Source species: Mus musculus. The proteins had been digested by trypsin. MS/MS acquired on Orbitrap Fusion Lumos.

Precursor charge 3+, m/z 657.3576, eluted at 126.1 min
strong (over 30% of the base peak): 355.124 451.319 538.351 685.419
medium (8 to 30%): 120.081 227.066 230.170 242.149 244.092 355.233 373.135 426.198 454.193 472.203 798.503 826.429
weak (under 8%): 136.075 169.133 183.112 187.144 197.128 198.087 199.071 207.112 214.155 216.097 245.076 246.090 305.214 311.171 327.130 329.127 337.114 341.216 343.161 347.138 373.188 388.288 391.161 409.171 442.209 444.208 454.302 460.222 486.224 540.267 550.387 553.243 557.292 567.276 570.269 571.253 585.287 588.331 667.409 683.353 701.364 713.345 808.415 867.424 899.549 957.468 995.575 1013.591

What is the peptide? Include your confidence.
EDQVIQLMNTIFSK[TMTpro]
Match probability: 99%

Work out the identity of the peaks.
120.081  immonium F
198.087  NT-18 internal
214.155  IQ-28 internal
216.097  NT internal
227.066  b2-18
242.149  IQ internal
244.092  DQ internal
245.076  b2
246.090  MN internal
305.214  tag ion
329.127  MNT-18 internal
341.216  QVI internal
343.161  DQV internal
347.138  MNT internal
355.124  b3-18
355.233  IQL internal
373.135  b3
373.188  QLM internal
444.208  a4
451.319  y1
454.193  b4-18
454.302  VIQL internal
460.222  LMNT internal
472.203  b4
538.351  y2
557.292  a5
567.276  b5-18
585.287  b5
667.409  y3-18
685.419  y3
713.345  b6
798.503  y4
808.415  b7-18
826.429  b7
899.549  y5
957.468  b8
995.575  y6-18
1013.591  y6

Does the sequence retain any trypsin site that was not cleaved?
No missed sites.

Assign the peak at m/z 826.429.
For m/z 826.429, the assignment is b7: the first 7 residues (EDQVIQL), charge 1+.

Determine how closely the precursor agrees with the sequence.
We calculate m/z 657.3578, so the error is -0.3 ppm.

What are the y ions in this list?
y1, y2, y3, y4, y5 and y6.